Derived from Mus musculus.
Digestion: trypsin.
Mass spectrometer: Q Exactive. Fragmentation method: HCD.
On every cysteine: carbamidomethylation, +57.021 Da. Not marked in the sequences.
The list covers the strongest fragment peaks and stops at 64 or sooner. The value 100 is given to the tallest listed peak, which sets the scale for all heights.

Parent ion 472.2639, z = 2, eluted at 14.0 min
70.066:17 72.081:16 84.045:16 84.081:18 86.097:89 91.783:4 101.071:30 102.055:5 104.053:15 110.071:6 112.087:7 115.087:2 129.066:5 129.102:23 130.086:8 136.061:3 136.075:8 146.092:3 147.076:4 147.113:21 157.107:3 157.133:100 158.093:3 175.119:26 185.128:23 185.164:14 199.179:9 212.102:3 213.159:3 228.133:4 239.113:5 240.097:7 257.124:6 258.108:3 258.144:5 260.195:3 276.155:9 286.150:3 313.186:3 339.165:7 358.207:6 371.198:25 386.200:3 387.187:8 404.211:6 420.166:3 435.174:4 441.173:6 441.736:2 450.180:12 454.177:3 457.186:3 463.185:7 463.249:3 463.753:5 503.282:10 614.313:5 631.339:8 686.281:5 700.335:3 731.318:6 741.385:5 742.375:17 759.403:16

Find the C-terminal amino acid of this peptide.
The residue is lysine (K).

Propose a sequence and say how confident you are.
AIQQVQEK, 99%

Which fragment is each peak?
imm. V (72.081), imm. E-H2O (84.045), imm. K-NH3 (84.081), imm. L/I (86.097), imm. Q (101.071), imm. E (102.055), y1-H2O (129.102), y1-NH3 (130.086), y1 (147.113), a2 (157.133), b2 (185.128), internal-QV (228.133), internal-QE-H2O (240.097), internal-QQ (257.124), internal-QE (258.108), y2-H2O (258.144), y2 (276.155), b3 (313.186), y6-H2O 2+ (371.198), y3-H2O (386.200), y3-NH3 (387.187), y3 (404.211), precursor-NH3 2+ (463.753), y4 (503.282), y5-NH3 (614.313), y5 (631.339), y6-H2O (741.385), y6-NH3 (742.375), y6 (759.403)